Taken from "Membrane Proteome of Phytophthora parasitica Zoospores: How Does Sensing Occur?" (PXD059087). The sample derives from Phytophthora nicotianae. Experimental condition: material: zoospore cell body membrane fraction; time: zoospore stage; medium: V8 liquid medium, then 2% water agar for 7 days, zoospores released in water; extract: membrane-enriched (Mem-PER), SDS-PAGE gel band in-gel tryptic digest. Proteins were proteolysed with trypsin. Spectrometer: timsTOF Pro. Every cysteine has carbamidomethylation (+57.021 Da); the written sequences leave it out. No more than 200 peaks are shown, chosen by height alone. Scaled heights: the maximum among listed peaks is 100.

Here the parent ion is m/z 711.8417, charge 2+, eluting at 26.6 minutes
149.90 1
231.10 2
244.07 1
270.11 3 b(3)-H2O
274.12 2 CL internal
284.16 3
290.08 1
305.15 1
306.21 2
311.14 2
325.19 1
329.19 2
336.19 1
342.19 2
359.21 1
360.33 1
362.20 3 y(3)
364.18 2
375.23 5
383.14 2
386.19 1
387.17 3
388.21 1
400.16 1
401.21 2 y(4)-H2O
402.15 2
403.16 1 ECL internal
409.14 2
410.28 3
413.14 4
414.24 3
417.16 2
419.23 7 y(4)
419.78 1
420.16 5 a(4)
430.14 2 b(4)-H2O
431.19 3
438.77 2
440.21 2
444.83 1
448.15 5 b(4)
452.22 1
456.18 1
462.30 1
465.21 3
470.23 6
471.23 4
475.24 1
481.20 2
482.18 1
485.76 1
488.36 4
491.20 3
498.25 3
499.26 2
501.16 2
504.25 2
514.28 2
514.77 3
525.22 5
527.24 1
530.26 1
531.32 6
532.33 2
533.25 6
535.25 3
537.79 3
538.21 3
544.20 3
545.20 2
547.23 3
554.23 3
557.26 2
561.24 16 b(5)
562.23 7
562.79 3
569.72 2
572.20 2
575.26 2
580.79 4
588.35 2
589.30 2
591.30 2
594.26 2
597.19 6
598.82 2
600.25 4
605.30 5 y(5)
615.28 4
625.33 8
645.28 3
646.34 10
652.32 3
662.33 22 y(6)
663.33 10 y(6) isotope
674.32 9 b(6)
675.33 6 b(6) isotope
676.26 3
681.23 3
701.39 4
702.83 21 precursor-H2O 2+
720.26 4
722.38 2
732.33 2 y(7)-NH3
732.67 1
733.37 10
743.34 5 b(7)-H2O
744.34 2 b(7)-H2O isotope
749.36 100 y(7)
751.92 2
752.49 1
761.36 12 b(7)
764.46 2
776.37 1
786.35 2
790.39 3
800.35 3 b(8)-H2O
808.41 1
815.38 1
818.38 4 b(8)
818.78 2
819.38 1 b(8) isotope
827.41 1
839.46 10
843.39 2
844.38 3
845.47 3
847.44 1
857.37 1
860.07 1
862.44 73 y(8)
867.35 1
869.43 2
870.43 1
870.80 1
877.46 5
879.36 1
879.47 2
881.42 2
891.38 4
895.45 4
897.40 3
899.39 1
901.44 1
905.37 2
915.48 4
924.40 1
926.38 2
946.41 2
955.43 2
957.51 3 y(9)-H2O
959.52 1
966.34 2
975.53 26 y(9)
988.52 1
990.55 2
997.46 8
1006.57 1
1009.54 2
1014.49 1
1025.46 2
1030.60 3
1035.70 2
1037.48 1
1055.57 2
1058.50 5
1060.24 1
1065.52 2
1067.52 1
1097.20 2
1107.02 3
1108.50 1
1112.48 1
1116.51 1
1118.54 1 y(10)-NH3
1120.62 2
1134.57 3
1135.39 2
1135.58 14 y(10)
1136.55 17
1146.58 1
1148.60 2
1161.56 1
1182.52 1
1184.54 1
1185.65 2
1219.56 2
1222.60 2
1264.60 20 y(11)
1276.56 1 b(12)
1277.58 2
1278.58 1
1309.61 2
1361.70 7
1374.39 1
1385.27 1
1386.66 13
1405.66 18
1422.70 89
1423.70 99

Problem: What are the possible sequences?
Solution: GTECLISGWGNTK, 0.99

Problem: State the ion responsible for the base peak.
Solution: m/z 749.36: y(7), the last 7 residues (SGWGNTK), charge 1+.

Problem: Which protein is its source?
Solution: Trypsin (P00761, Sus scrofa), residues 121 to 133.